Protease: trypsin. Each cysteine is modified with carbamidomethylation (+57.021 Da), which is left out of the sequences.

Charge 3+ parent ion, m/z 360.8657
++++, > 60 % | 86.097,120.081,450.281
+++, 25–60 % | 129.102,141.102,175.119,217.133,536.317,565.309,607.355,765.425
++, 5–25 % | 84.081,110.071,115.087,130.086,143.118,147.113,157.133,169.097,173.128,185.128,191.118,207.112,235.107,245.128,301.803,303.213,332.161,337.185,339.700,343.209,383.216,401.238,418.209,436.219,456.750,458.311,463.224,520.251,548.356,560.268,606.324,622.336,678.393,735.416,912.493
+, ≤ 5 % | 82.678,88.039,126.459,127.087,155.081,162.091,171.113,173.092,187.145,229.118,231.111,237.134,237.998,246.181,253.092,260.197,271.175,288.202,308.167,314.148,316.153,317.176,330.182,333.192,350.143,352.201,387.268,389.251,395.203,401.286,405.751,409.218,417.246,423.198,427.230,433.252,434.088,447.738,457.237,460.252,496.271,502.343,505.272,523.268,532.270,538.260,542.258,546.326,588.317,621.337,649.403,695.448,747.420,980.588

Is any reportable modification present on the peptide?
Modifications to report: none.

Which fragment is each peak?
175.12 -> y1; 303.21 -> y2; 450.28 -> y3; 565.31 -> y4; 678.39 -> y5; 339.70 -> y5²⁺; 765.43 -> y6; 383.22 -> y6²⁺; 912.49 -> y7; 456.75 -> y7²⁺; 505.27 -> y8²⁺; 337.19 -> y8³⁺; 169.10 -> b2; 433.25 -> y3-NH3; 217.13 -> y3-NH3²⁺; 747.42 -> y6-H2O; 496.27 -> y8-H2O²⁺; 141.10 -> a2; 207.11 -> internal FS-CO; 229.12 -> internal ID; 235.11 -> internal FS; 245.13 -> internal PF; 314.15 -> internal PFS-H2O; 332.16 -> internal PFS; 560.27 -> internal PFSID; 84.08 -> K-NH3 immonium; 86.10 -> L/I immonium; 88.04 -> D immonium; 120.08 -> F immonium

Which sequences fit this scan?
APFSIDFKR (confidence 99%)